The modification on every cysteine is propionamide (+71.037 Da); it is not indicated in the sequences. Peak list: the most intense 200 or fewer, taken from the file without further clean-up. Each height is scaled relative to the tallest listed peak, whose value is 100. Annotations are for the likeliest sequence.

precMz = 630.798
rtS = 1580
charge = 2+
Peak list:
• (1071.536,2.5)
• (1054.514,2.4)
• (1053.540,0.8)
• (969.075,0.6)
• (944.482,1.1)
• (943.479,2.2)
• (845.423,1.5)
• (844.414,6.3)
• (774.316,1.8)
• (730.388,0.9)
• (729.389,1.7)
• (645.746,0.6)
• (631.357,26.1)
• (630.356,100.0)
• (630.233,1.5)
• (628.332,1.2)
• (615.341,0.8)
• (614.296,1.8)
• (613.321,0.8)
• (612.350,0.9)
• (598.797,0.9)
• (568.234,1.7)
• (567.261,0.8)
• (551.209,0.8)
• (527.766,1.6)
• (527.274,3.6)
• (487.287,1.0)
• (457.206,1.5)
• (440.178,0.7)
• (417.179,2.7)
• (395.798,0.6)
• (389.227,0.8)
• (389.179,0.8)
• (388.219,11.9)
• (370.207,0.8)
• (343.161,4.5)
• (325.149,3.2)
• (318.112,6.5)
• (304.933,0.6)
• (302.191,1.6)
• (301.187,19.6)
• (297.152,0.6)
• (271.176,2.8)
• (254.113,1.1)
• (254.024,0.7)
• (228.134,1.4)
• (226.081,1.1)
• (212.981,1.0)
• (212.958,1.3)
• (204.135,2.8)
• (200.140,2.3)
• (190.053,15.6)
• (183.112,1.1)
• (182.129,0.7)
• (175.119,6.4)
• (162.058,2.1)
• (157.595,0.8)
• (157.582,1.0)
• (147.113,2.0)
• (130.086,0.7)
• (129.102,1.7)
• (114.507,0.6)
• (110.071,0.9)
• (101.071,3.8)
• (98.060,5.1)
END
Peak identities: y1 +K = 147.113, y2 +G = 204.135, y3 +P = 301.187, y4 +S = 388.219, y5 +V = 487.287, y6 +Q = 615.341, y7 +N = 729.389, y8 +D = 844.414, y9 +V = 943.479, y10 +Q = 1071.536, b1 +[Acetyl]-M[Oxidation] = 190.053, b2 +Q = 318.112, b3 +V = 417.179, b6 +DNQ = 774.316, y1-H2O = 129.102, y1-NH3 = 130.086, y4-H2O = 370.207, y10-H2O = 1053.540, y10-NH3 = 1054.514, y10-H2O++ = 527.274, y10-NH3++ = 527.766, b2-CH4SO = 254.113, a1 = 162.058, prec-CH4SO++ = 598.797, QV-CO internal = 200.140, QV internal = 228.134, QVD internal = 343.161, QVDN internal = 457.206, Imm-Q = 101.071, y3 13C = 302.191, y7 13C = 730.388, y8 13C = 845.423, y9 13C = 944.482
ID: [Acetyl]-M[Oxidation]QVDNQVSPGK
Certainty: 0.99
PTMs: acetylation on the N-terminus and oxidation on M1; Chemical formula: C51H85N15O20S; Monoisotopic mass: 1259.5816 Da; Share of listed intensity explained: 40%; Bond coverage: 10 of 10; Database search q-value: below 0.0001; Protein: Solute carrier family 17 member 1 (SLC17A1, F1N6Z8); Position in protein: 47-57; Protein's organism: Bos taurus; Precursor neutral mass: 1259.581 Da; Order taken from the database: none

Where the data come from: Species: Bos taurus. The protease here was trypsin. Spectrometer: Q Exactive HF.